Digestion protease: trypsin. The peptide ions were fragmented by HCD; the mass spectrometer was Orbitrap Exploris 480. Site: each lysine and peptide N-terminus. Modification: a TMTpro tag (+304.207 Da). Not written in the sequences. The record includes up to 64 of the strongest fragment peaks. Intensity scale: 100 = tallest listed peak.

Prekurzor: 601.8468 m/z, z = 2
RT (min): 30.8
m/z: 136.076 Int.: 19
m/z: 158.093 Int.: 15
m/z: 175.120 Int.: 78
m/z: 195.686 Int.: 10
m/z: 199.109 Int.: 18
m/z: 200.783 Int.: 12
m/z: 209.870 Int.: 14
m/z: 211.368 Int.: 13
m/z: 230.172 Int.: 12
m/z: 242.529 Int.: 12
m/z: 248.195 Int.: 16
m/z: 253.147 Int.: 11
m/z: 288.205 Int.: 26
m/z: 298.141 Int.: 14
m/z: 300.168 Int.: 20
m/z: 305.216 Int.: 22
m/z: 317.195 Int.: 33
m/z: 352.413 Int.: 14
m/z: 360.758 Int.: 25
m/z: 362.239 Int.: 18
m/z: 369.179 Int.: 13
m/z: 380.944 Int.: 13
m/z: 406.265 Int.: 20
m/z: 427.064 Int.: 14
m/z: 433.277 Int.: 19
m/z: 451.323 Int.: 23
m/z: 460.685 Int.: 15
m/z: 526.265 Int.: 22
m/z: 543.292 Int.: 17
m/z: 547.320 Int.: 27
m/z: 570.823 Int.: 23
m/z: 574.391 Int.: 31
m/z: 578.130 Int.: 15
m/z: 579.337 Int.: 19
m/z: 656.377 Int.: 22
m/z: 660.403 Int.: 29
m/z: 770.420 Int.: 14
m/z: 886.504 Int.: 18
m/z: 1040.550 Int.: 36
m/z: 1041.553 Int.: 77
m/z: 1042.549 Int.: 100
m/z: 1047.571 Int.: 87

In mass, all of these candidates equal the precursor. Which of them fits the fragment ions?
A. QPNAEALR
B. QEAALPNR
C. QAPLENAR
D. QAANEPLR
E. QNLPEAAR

E

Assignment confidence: 0.99
Assigned peaks: y1-NH3 (158.093); y1 (175.120); internal PEA (298.141); y3-NH3 (300.168); tag ion (305.216); y3 (317.195); internal PEAA (369.179); b1 (433.277); y5-NH3 (526.265); y5 (543.292); b2 (547.320); y6 (656.377); b3 (660.403); y7 (770.420); b5 (886.504)